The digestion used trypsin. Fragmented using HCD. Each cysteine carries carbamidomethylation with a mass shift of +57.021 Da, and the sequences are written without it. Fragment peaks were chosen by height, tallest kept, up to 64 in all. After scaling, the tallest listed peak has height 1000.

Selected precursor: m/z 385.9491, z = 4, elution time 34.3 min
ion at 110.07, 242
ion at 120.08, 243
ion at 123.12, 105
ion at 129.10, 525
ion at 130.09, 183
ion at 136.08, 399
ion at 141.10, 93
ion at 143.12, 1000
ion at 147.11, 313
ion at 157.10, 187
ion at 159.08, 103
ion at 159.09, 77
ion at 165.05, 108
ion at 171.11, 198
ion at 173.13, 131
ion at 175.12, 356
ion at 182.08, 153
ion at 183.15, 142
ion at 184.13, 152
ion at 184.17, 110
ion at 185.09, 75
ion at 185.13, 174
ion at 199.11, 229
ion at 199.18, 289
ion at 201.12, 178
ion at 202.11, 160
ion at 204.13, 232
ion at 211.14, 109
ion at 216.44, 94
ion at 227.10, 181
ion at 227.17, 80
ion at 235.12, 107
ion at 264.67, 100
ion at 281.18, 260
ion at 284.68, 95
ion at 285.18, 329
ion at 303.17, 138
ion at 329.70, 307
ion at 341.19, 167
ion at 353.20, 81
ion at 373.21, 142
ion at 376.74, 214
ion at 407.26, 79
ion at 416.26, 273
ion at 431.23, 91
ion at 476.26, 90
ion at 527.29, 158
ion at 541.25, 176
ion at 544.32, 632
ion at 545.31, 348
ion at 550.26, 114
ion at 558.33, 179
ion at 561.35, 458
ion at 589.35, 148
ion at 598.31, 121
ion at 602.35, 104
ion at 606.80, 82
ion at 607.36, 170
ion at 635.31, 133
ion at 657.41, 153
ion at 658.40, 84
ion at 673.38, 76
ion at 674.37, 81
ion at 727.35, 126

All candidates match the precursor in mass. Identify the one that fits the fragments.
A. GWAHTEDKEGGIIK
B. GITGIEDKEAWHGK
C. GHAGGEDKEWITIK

B, i.e. GITGIEDKEAWHGK.

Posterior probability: 0.99
Marked peaks:
* 147.11 = y1
* 204.13 = y2
* 341.19 = y3
* 598.31 = y5
* 727.35 = y6
* 550.26 = y9^2+
* 606.80 = y10^2+
* 635.31 = y11^2+
* 171.11 = b2
* 129.10 = y1-18
* 130.09 = y1-17
* 541.25 = y9-18^2+
* 143.12 = a2
* 110.07 = H immonium
* 159.09 = W immonium